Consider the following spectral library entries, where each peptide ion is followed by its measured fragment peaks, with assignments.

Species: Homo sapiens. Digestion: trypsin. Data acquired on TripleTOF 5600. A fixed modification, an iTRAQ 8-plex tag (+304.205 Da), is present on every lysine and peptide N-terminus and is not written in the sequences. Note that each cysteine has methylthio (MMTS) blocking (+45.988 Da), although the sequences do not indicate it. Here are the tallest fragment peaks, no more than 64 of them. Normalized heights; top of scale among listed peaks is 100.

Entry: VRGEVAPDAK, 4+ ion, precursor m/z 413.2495
[129.100, 7.4%]
[130.088, 5.0%]
[136.074, 4.1%]
[139.085, 10.1%]
[141.097, 20.3%]
[143.102, 20.2%]
[145.105, 23.5%]
[147.109, 15.6%]
[149.116, 5.0%]
[153.108, 25.9%]
[157.099, 6.2%]
[158.083, 9.4%]
[159.102, 7.8%]
[160.087, 5.0%]
[161.111, 8.7%]
[162.096, 5.6%]
[163.108, 15.1%]
[169.099, 5.4%]
[175.119, 8.2%]
[185.091, 14.9%]
[187.072, 4.1%]
[187.128, 4.1%]
[188.150, 7.7%]
[201.182, 80.4%]
[203.183, 18.4%]
[205.191, 16.0%]
[213.087, 46.6%]
[215.121, 6.3%]
[219.193, 40.8%]
[221.193, 8.4%]
[223.201, 5.8%]
[238.119, 11.2%]
[280.698, 4.7%] b2(2+)
[284.126, 10.7%] internal APD
[304.222, 5.0%]
[305.212, 20.7%] cleaved tag
[373.232, 6.8%]
[404.282, 17.7%] b1
[422.768, 12.2%]
[436.250, 5.0%]
[450.314, 4.7%]
[451.314, 100.0%] y1
[522.357, 31.2%] y2
[543.358, 5.0%] b2-NH3
[600.361, 10.7%]
[619.365, 5.2%] y3-H2O
[637.374, 17.0%] y3
[701.419, 7.2%]
[718.446, 10.2%]
[718.451, 38.0%] a4
[729.425, 15.3%] b4-NH3
[734.434, 4.9%] y4
[746.444, 80.6%] b4
[746.449, 40.6%]
[817.512, 9.7%]
[817.522, 36.5%] a5
[824.425, 6.2%]
[845.513, 20.8%] b5
[845.516, 43.6%]
[888.544, 10.3%]
[888.558, 18.3%] a6
[916.549, 61.6%]
[916.554, 13.1%] b6
[1128.632, 35.6%] b8
Est. probability: 99%

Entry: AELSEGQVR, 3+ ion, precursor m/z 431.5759
[102.054, 25.4%] immonium E
[129.066, 8.9%]
[139.089, 8.9%]
[141.096, 20.3%]
[143.102, 17.7%]
[145.106, 29.0%]
[147.110, 27.9%]
[158.084, 52.0%]
[159.106, 15.3%]
[160.090, 26.9%]
[161.109, 21.5%]
[162.096, 26.7%]
[163.101, 16.5%]
[173.126, 11.5%]
[175.120, 45.7%] y1
[176.117, 11.4%]
[185.081, 7.6%]
[186.089, 11.4%]
[189.089, 17.7%]
[199.077, 10.1%]
[201.120, 7.7%]
[201.185, 44.4%]
[203.185, 18.5%]
[217.083, 15.3%]
[219.192, 15.9%]
[221.191, 8.6%]
[255.142, 6.3%]
[257.161, 7.6%] y2-NH3
[272.163, 8.9%]
[274.188, 10.7%] y2
[297.122, 9.9%]
[304.227, 24.0%]
[305.211, 53.0%]
[305.213, 25.8%] cleaved tag
[327.968, 11.4%]
[375.249, 7.6%]
[376.248, 76.7%] b1
[385.229, 7.6%]
[404.284, 13.9%]
[418.292, 8.1%]
[419.261, 10.5%]
[433.271, 16.5%]
[434.253, 13.8%]
[451.313, 29.5%]
[459.268, 88.5%] y4
[477.285, 19.0%]
[499.292, 6.3%]
[504.312, 8.9%]
[505.293, 100.0%] b2
[517.368, 12.7%]
[533.291, 6.3%]
[549.376, 6.3%]
[563.304, 6.7%]
[580.366, 6.3%]
[588.310, 50.9%] y5
[590.375, 11.4%] a3
[618.375, 19.1%] b3
[619.399, 6.3%]
[629.345, 7.6%]
[633.325, 11.7%]
[657.330, 6.4%] y6-H2O
[675.350, 68.6%] y6
[687.386, 14.0%]
[861.599, 11.0%]
Est. probability: 99%